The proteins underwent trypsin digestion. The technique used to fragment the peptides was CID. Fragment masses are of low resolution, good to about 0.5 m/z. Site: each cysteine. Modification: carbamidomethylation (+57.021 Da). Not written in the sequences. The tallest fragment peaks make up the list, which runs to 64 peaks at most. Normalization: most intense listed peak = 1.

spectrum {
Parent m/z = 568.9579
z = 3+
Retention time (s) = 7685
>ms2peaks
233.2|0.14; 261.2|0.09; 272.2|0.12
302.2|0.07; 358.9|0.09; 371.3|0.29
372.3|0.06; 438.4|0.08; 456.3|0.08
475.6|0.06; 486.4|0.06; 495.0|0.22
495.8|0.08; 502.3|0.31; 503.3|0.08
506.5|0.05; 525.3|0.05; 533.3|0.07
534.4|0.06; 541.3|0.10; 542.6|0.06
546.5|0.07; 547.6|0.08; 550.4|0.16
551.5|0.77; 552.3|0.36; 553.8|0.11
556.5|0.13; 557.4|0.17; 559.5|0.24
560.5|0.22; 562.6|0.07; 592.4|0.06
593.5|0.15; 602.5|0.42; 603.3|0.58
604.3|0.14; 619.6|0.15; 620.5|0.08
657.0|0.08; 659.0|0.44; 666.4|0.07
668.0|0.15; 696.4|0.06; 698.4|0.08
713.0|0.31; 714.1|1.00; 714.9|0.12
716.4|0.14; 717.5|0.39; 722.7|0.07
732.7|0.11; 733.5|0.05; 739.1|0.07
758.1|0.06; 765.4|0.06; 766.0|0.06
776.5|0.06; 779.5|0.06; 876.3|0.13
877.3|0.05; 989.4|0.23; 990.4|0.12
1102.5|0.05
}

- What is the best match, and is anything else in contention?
  1) FINEDGEALLTMVPR (very high, 99%)

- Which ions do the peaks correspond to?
  - 272.2: y2
- 371.3: y3
- 502.3: y4
- 603.3: y5
- 302.2: y5(2+)
- 716.4: y6
- 358.9: y6(2+)
- 779.5: y14(2+)
- 261.2: b2
- 876.3: b8
- 989.4: b9
- 1102.5: b10
- 551.5: b10(2+)
- 602.5: b11(2+)
- 668.0: b12(2+)
- 717.5: b13(2+)
- 766.0: b14(2+)
- 698.4: y6-18
- 592.4: y11-18(2+)
- 657.0: y12-18(2+)
- 714.1: y13-18(2+)
- 659.0: b12-18(2+)
- 233.2: a2
- 372.3: y3 M+1
- 503.3: y4 M+1
- 604.3: y5 M+1
- 877.3: b8 M+1
- 990.4: b9 M+1

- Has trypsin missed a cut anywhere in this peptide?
  The peptide contains none.

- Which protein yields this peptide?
  Integrin alpha first immunoglubulin-like domain-containing protein (A0A8W8MEH1), residues 894 to 908; the same sequence is also encoded elsewhere (other genes: 3).

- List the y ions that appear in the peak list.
  y2, y3, y4, y5, y6 and y14.

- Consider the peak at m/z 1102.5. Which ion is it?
  The annotation at m/z 1102.5 is b10, which stands for the first 10 residues (FINEDGEALL), charge 1+.